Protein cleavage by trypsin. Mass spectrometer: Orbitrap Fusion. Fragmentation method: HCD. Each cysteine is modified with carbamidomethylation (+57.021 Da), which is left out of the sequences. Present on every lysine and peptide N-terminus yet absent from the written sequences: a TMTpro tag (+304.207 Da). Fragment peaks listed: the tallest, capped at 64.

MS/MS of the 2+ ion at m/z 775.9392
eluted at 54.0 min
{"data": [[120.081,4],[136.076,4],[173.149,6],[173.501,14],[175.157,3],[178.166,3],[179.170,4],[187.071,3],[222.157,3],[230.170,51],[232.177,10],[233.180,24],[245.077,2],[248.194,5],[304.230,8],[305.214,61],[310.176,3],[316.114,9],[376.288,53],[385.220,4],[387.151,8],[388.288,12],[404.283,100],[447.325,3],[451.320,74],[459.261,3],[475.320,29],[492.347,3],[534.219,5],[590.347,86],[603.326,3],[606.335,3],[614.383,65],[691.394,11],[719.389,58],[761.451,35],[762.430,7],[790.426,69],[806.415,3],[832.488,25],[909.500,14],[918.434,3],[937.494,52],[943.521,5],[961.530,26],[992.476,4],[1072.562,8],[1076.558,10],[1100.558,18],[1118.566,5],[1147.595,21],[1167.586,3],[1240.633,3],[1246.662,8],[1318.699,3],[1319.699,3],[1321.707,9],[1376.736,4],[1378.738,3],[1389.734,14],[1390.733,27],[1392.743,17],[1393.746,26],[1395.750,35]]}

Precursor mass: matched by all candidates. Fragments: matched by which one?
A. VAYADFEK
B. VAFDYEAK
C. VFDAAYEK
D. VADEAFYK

Option D.

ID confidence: very strong, 99%
Labelled peaks: 404.283 -> b1 | 590.347 -> b3 | 451.320 -> y1 | 790.426 -> b5 | 614.383 -> y2 | 305.214 -> whole tag | 719.389 -> b4 | 376.288 -> a1 | 937.494 -> b6 | 761.451 -> y3 | 475.320 -> b2 | 961.530 -> y5 | 832.488 -> y4 | 1147.595 -> y7 | 1100.558 -> b7 | 909.500 -> a6 | 691.394 -> a4 | 1076.558 -> y6 | 316.114 -> internal ADE | 1072.562 -> a7 | 387.151 -> internal ADEA | 762.430 -> a5 | 943.521 -> y5-H2O | 136.076 -> immonium Y | 120.081 -> immonium F | 447.325 -> a2 | 187.071 -> internal AD | 245.077 -> internal DE